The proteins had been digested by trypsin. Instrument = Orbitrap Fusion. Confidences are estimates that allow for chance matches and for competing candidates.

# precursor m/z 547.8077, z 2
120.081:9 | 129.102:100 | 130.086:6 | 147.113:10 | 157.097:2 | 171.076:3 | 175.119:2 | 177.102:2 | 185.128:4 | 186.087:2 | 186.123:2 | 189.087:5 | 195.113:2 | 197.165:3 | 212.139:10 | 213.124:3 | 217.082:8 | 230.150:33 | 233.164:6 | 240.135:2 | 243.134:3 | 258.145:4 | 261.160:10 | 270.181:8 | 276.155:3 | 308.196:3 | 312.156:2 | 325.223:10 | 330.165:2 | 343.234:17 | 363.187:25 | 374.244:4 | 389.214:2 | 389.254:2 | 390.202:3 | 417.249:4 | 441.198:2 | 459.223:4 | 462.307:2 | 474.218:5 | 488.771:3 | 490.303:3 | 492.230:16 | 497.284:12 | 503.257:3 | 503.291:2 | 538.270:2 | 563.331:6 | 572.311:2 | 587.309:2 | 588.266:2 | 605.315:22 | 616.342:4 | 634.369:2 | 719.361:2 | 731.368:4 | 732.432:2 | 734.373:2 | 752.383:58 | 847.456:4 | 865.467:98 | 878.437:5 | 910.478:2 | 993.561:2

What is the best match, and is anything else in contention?
TKLFLESEK
Probability correct: 0.99

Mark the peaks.
| m/z | ion |
|---|---|
| 120.081 | immonium F |
| 129.102 | y1-H2O |
| 130.086 | y1-NH3 |
| 147.113 | y1 |
| 189.087 | int. ES-CO |
| 212.139 | b2-H2O |
| 213.124 | b2-NH3 |
| 217.082 | int. ES |
| 230.150 | b2 |
| 233.164 | int. LF-CO |
| 243.134 | int. LE |
| 258.145 | y2-H2O |
| 261.160 | int. LF |
| 276.155 | y2 |
| 312.156 | int. LES-H2O |
| 325.223 | b3-H2O |
| 330.165 | int. LES |
| 343.234 | b3 |
| 363.187 | y3 |
| 374.244 | int. LFL |
| 389.254 | int. KLF |
| 390.202 | int. FLE |
| 462.307 | a4 |
| 474.218 | y4-H2O |
| 488.771 | y8-NH3++ |
| 490.303 | b4 |
| 492.230 | y4 |
| 497.284 | y8++ |
| 587.309 | y5-H2O |
| 605.315 | y5 |
| 732.432 | b6 |
| 734.373 | y6-H2O |
| 752.383 | y6 |
| 847.456 | y7-H2O |
| 865.467 | y7 |
| 993.561 | y8 |

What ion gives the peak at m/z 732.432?
m/z: 732.432 | Ion: b6 | Description: the first 6 residues (TKLFLE), charge 1+